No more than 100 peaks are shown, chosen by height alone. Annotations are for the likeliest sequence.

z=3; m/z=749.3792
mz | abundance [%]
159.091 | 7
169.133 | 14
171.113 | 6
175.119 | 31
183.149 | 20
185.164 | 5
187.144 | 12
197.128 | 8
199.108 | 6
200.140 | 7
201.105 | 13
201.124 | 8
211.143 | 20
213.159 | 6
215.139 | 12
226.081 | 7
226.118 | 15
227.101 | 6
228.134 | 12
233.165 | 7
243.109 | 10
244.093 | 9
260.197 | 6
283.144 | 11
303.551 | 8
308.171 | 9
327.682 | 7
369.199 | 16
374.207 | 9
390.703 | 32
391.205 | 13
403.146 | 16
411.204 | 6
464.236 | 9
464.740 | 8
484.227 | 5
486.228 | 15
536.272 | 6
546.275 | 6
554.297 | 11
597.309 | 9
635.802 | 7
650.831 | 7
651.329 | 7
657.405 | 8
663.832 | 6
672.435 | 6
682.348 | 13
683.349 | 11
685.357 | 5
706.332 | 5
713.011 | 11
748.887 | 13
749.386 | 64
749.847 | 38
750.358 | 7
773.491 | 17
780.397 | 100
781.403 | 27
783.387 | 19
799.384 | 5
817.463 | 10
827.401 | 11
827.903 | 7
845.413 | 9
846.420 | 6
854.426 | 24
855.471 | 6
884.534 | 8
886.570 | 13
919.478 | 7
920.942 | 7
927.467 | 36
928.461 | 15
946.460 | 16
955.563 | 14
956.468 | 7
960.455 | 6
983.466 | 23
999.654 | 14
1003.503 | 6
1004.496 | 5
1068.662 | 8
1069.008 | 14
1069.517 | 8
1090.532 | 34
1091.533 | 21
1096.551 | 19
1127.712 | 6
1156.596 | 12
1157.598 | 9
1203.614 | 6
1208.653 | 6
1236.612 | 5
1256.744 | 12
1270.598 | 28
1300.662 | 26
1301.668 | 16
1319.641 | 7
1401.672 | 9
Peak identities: 175.119 y1, 554.297 y4, 780.397 y6, 390.703 y6^2+, 927.467 y7, 464.236 y7^2+, 1090.532 y8, 1203.614 y9, 1300.662 y10, 650.831 y10^2+, 486.228 b4, 682.348 b6, 845.413 b7, 946.460 b8, 1156.596 b10, 226.118 b2-NH3, 283.144 b5-H2O^2+, 827.401 b7-H2O, 651.329 b11-H2O^2+, 374.207 int. PLY, 391.205 y6^2+ isotope, 464.740 y7^2+ isotope, 683.349 b6 isotope, 781.403 y6 isotope, 846.420 b7 isotope, 1091.533 y8 isotope, 1157.598 b10 isotope, 1301.668 y10 isotope
Proposed peptides:
#1 NKENPVYTPLYFPEELHR - 0.99
Modifications: none; Molecular formula: C104H152N26O30; Matched intensity: 40%; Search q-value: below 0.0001; Stretches of unproven order: N1-N4, P5-V6, P13-E14, E15-H17
Likely also present: NQEQLLTLASILR [z=2] - 243.109 b2, 672.435 y6, 886.570 y8, 999.654 y9, 1127.712 y10

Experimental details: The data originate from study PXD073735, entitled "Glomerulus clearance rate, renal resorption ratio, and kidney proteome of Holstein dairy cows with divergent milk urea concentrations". The sample analysed here came from Bos taurus. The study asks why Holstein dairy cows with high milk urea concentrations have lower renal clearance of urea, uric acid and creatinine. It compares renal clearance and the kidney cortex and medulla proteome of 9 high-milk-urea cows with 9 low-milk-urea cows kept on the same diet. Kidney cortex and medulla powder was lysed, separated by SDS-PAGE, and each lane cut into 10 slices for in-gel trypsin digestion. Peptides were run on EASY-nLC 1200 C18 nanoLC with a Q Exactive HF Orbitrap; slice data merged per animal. Conditions of this sample: strain: German Holstein; material: kidney cortex and medulla; medium: total mixed ration, 15% crude protein. enzyme=trypsin. Mass spectrometer: Q Exactive HF.